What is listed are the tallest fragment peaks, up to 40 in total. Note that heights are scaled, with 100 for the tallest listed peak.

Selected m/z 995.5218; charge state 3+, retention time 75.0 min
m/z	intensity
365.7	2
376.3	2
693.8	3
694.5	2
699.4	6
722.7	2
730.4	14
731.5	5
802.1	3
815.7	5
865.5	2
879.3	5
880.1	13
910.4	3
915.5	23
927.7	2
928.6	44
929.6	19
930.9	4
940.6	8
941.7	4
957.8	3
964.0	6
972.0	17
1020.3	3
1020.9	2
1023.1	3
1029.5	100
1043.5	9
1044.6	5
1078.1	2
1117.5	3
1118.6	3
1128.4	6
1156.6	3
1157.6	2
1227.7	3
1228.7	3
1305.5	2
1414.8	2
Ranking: {"(tmt)-TRPDLQPGYEGWQALDPTPQEK(tmt)": "very strong, 99%"}
Chemical formula: C128[13C]8H208N32[15N]2O41 | Theoretical neutral mass: 2983.5445 Da | Explained intensity: 46% | Backbone bonds with an ion: 9 of 21 | Taxon: Homo sapiens | Neutral mass: 2983.544 Da | Cleavage: one end was not made by the enzyme | Order not shown by the fragments: T1-D4, L5-Q6, P7-E10, G11-Q13, P17-T18, P19-E21
Ions assigned:
365.7	2	y4++
376.3	2	y1
693.8	3	b10++
694.5	2	none
699.4	6	b4
722.7	2	none
730.4	14	y4
731.5	5	y4 isotope
802.1	3	none
815.7	5	none
865.5	2	none
879.3	5	none
880.1	13	none
910.4	3	none
915.5	23	b14++
927.7	2	none
928.6	44	y6
929.6	19	y6 isotope
930.9	4	none
940.6	8	b6
941.7	4	b6 isotope
957.8	3	none
964.0	6	none
972.0	17	none
1020.3	3	none
1020.9	2	none
1023.1	3	y16++
1029.5	100	none
1043.5	9	y7
1044.6	5	y7 isotope
1078.1	2	none
1117.5	3	none
1118.6	3	none
1128.4	6	none
1156.6	3	y8
1157.6	2	y8 isotope
1227.7	3	y9
1228.7	3	y9 isotope
1305.5	2	none
1414.8	2	none

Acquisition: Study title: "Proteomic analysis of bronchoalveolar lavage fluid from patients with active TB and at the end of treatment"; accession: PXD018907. Sample source (organism): Homo sapiens. Sample conditions: material: bronchoalveolar lavage fluid supernatant; mixed groups: active TB pretreatment and end of treatment in one TMT set; extract: albumin and IgG depleted, C18 StageTip fractionated peptides; fraction: fraction 3. Protease used: trypsin. The instrument was Orbitrap Fusion Lumos, and the fragmentation method was CID. The fragment scans are low resolution (about ±0.5 m/z).